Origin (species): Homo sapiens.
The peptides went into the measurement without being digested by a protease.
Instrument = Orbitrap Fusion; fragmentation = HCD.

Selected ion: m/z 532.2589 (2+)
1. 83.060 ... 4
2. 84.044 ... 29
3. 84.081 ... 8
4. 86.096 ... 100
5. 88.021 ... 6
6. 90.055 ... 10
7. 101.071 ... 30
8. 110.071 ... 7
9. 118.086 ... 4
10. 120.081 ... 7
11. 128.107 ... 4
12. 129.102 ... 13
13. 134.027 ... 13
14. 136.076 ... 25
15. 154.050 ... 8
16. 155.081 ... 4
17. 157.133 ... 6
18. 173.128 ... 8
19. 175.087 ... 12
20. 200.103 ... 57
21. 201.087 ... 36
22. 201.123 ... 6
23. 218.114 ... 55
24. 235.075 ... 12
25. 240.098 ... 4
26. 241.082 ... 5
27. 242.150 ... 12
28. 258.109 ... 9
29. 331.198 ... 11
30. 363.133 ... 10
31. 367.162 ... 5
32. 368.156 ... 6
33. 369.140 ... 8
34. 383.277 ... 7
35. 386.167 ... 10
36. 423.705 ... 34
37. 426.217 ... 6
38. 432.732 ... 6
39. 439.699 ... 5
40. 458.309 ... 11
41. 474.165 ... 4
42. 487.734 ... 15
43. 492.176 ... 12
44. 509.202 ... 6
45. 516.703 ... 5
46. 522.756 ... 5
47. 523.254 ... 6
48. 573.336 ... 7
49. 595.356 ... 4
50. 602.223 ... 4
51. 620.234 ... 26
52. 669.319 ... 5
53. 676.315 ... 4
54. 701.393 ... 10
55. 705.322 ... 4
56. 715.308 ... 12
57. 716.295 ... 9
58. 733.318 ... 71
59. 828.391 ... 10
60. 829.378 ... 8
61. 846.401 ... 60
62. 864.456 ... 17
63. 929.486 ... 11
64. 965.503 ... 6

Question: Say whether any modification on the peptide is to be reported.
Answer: Yes. The peptide carries the following: oxidation on M2.

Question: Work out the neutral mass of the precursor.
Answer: 1062.503 Da, the result of (m/z minus 1.00728) times 2.

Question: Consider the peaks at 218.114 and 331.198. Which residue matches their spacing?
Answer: Between the peaks lies a gap of 113.084, matching leucine or isoleucine (L/I), for which the residue mass is 113.084.

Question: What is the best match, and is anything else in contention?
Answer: {"SM[Oxidation]QEQLIQA": "99%"}

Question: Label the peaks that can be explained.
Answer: 90.055: y1; 218.114: y2; 331.198: y3; 235.075: b2; 363.133: b3; 492.176: b4; 620.234: b5; 733.318: b6; 846.401: b7; 200.103: y2-H2O; 201.087: y2-NH3; 474.165: b4-H2O; 602.223: b5-H2O; 669.319: b6-CH4SO; 715.308: b6-H2O; 716.295: b6-NH3; 828.391: b7-H2O; 829.378: b7-NH3; 705.322: a6; 523.254: parent-H2O²⁺; 240.098: internal QE-H2O; 242.150: internal QL; 258.109: internal QE; 368.156: internal QEQ-H2O; 386.167: internal QEQ; 84.044: imm(E-H2O); 86.096: imm(L/I); 101.071: imm(Q)
Probable second peptide in the scan: VTYQDIRAV, charge 2, m/z 532.79; its peaks: 118.086: y1; 201.123: b2; 458.309: y4; 573.336: y5; 701.393: y6; 864.456: y7; 965.503: y8